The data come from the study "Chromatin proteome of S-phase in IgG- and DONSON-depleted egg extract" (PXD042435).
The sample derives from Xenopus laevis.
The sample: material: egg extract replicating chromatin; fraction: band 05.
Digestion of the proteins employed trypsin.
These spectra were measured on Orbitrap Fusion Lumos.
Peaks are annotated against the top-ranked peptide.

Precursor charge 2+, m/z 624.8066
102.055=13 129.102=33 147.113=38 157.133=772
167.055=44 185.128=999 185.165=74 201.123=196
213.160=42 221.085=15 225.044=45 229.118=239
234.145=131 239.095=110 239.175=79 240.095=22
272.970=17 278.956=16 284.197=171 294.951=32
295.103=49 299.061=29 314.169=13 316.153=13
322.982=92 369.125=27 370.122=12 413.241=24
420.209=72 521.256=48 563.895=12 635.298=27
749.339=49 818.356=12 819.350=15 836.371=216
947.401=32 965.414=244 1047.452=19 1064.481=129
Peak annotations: {"102.055": "immonium E", "129.102": "y1-H2O", "147.113": "y1", "157.133": "a2", "185.128": "b2", "185.165": "int(LV-CO)", "201.123": "int(VE-CO)", "213.160": "int(LV)", "229.118": "int(VE)", "234.145": "y2", "284.197": "b3", "413.241": "b4", "420.209": "y4", "521.256": "y5", "635.298": "y6", "749.339": "y7", "818.356": "y8-H2O", "819.350": "y8-NH3", "836.371": "y8", "947.401": "y9-H2O", "965.414": "y9", "1047.452": "y10-NH3", "1064.481": "y10"}
Best match: ALVESNNTGESK
Reliability: 0.99
Modifications: none
Share of listed intensity explained: 85%
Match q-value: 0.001
Measured neutral mass: 1247.599 Da
Residues whose order the peaks leave open: A1-L2, G9-E10